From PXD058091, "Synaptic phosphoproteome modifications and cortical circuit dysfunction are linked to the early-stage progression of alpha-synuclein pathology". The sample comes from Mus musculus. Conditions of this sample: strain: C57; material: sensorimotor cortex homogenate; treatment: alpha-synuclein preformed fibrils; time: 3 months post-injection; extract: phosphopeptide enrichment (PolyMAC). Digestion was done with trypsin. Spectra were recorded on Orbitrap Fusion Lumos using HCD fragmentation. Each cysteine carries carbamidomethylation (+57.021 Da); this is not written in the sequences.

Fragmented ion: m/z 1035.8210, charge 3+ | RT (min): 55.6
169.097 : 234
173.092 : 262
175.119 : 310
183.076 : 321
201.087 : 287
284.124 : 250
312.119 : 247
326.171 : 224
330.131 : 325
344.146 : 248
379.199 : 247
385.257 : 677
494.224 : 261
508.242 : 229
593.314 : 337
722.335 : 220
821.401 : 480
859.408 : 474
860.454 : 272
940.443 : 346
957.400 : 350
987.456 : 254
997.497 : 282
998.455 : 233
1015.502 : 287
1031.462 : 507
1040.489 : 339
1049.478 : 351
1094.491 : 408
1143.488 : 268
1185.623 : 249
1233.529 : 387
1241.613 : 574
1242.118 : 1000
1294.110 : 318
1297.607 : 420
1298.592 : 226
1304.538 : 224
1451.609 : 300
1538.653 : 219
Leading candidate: EAELT(ph)PENIAAAREESEPEVKEDVIEK
Estimated confidence: 60%
Could also be: none close
Fragment assignments:
* 173.092 = a(2)
* 183.076 = b(2)-H2O
* 201.087 = b(2)
* 312.119 = b(3)-H2O
* 326.171 = int PEV
* 330.131 = b(3)
* 344.146 = int EDV
* 593.314 = y(10)^2
* 821.401 = y(14)-H2O^2
* 860.454 = y(7)
* 1185.623 = y(10)
* 1241.613 = y(22)^2
* 1242.118 = y(22)^2 13C